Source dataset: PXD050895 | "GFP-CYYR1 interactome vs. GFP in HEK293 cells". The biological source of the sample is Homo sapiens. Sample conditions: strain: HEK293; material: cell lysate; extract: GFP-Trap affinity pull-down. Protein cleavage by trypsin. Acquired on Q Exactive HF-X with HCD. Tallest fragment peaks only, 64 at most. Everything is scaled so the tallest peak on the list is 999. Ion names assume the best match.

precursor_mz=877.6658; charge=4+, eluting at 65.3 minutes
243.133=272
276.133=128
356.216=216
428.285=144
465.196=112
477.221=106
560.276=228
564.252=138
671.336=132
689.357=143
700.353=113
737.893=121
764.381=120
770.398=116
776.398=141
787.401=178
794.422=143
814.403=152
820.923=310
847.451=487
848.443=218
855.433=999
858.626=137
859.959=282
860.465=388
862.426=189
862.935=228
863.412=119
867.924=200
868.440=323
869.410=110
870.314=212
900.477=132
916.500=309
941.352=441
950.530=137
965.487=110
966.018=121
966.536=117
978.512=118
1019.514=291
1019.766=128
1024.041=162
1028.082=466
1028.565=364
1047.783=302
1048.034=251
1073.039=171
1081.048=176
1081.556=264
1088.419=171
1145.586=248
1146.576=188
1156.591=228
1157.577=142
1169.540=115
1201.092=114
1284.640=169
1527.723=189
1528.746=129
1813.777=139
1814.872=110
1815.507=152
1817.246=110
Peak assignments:
737.893: y13++
859.959: y15++ +ML
916.500: y16++ +I
966.018: y17++ +V
1081.048: y19++ +DD
1145.586: y20++ +E
1201.092: y21-NH3++
860.465: y15++ isotope
1081.556: y19++ isotope
Rank 1: AEVCHTCGAAFQEDDVIMLNGTKEDVDVLKTR 0.60 / another sequence or form 0.40
Observed mass: 3506.634 Da